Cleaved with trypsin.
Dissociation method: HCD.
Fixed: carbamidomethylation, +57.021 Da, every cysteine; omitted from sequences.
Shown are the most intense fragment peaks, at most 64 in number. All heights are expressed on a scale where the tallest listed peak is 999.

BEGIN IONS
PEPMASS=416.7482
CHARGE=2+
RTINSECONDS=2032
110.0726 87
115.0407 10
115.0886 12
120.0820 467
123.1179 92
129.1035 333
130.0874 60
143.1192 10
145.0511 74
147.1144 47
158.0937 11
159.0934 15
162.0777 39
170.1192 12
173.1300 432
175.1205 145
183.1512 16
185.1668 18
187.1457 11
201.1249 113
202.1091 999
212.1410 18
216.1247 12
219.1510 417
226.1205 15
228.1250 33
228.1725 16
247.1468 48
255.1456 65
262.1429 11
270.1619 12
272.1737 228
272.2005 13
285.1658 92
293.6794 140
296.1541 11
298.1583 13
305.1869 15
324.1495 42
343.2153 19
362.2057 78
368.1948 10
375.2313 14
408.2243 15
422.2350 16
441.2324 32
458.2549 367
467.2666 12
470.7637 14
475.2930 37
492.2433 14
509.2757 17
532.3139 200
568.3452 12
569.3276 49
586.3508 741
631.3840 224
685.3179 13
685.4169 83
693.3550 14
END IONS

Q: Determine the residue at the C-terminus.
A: Arginine [R].

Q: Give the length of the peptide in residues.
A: 6 residues long.

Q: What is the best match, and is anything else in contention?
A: FVKWPR
Certainty: 99%

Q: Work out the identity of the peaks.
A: 175.1205 = y1; 272.1737 = y2; 458.2549 = y3; 586.3508 = y4; 293.6794 = y4++; 685.4169 = y5; 343.2153 = y5++; 247.1468 = b2; 158.0937 = y1-NH3; 255.1456 = y2-NH3; 441.2324 = y3-NH3; 569.3276 = y4-NH3; 285.1658 = y4-NH3++; 219.1510 = a2; 228.1725 = int. VK; 120.0820 = immonium F; 159.0934 = immonium W

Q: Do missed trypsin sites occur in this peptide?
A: 1 missed, following K3.

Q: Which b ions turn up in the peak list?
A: b2.